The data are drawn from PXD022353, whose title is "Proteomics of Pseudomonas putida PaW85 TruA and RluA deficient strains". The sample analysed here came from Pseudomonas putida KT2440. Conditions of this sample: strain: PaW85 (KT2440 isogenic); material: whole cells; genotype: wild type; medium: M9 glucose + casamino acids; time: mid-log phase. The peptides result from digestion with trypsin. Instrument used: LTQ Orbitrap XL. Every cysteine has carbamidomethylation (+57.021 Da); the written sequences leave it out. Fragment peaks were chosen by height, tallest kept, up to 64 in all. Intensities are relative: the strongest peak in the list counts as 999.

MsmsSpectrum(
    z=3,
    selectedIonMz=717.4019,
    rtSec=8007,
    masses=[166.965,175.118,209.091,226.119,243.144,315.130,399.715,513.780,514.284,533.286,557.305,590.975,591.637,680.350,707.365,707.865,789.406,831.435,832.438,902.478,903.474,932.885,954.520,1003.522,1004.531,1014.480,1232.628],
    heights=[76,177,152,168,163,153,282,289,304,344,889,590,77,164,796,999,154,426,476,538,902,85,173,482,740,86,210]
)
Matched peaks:
y1 +R	175.118
y5	557.305
y9	1014.480
y18²⁺	954.520
b2 +NK	243.144
b17²⁺	903.474
b2-NH3	226.119
First choice: NKAAILVANKIDNIDPDVAR, high, 90%
Monoisotopic mass: 2149.1855 Da
Matched intensity: 26%
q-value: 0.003
Protein: GTPase Der (der, Q88PJ3)
Protein positions: 110-129
Neutral mass: 2149.184 Da